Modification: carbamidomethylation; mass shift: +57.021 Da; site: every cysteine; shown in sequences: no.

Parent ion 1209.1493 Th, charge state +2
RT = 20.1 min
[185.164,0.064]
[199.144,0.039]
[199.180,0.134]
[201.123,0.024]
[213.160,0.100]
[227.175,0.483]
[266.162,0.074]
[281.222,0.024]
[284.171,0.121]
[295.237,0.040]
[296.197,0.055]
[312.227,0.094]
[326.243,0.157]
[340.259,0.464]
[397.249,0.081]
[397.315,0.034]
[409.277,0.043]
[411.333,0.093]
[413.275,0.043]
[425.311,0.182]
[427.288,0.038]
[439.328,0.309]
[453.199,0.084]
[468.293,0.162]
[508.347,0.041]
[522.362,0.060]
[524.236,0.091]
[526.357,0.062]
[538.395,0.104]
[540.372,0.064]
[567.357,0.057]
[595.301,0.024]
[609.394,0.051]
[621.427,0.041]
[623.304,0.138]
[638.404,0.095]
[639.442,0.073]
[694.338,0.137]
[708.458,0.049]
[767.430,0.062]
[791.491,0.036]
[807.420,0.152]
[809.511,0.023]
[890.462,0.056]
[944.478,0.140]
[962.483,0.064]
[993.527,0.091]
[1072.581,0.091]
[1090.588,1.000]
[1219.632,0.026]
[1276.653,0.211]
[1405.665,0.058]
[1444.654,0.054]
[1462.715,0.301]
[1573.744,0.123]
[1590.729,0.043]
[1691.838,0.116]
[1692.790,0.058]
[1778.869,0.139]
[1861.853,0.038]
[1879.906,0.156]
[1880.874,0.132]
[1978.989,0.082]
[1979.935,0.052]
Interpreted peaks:
185.164: IV-CO internal
199.144: VV internal
199.180: a2
201.123: VT internal
213.160: IV internal
227.175: b2
266.162: y2-H2O
284.171: y2
312.227: IVV internal
326.243: LIV internal
340.259: b3
397.249: y3
411.333: a4
413.275: IVVT internal
425.311: LIVV internal
439.328: b4
453.199: EPPE internal
468.293: y4
524.236: PPEEA internal
538.395: b5
567.357: y5
621.427: b6-H2O
623.304: PPEEAV internal
638.404: y6
639.442: b6
694.338: y13-H2O++
708.458: b7-H2O
767.430: y7
809.511: b8-H2O
993.527: y9
1072.581: y10-H2O
1090.588: y10
1219.632: y11
1276.653: y12
1462.715: y14
1573.744: y15-NH3
1691.838: y16
1778.869: y17
1879.906: y18
1978.989: y19
Peptide call: LLIVVTSTQGEGEPPEEAVALHK
Reliability: 99%
Elemental formula: C107H177N27O36; Precursor mass error: -0.4 ppm; Bond coverage: 17 of 22; Protein's organism: Escherichia coli; Precursor neutral mass: 2416.284 Da; Residues whose order the peaks leave open: T8-Q9, G10-E11, P15-E16, H22-K23

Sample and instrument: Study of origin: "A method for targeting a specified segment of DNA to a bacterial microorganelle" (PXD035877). Taxonomy: Escherichia coli. The sample: strain: JW0336 (Keio collection, lacI deletion); material: affinity-purified Pdu microcompartments; treatment: L-arabinose induction; dose: 0.4% L-arabinose; time: 1 h induction; medium: M9 minimal medium with 0.2% glucose; extract: SDS-PAGE gel band tryptic digest; method: nanoLC C18, solariX XR FT-ICR, HCD MS/MS. Proteolysis was carried out with trypsin. Method used for fragmentation: HCD.